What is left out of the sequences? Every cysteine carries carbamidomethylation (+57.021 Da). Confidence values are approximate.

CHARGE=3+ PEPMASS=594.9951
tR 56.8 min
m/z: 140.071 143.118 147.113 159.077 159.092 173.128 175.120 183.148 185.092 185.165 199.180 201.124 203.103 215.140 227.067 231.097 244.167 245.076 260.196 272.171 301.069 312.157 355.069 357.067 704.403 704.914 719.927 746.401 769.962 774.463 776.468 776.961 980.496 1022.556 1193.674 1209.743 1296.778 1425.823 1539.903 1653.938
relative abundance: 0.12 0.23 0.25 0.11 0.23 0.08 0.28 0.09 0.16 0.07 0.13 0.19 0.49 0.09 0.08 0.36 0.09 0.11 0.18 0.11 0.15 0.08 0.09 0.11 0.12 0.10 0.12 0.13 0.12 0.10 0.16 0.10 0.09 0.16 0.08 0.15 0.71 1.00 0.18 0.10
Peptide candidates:
1) EDIESNLLRPTGVALR, 0.90
Modified residues: none | Chemical formula: C76H131N23O26 | Matched intensity: 36% | From protein: Dysferlin (DYSF, O75923) | Organism: Homo sapiens | Measured neutral mass: 1781.963 Da | Residues the ladder does not order: N6-L15
Assigned peaks: 1425.823 -> y13+ | 1296.778 -> y12+ | 175.120 -> y1+ | 1209.743 -> y11+ | 704.403 -> y13-H2O++ | 769.962 -> y14++ | 245.076 -> b2+ | 1653.938 -> y15+ | 227.067 -> b2-H2O+

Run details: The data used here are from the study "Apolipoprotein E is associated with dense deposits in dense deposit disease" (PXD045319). In terms of species, the sample is from Homo sapiens. Sample conditions: material: laser-microdissected glomeruli (FFPE kidney biopsy); clinical group: C3 glomerulonephritis. The digest was prepared with trypsin.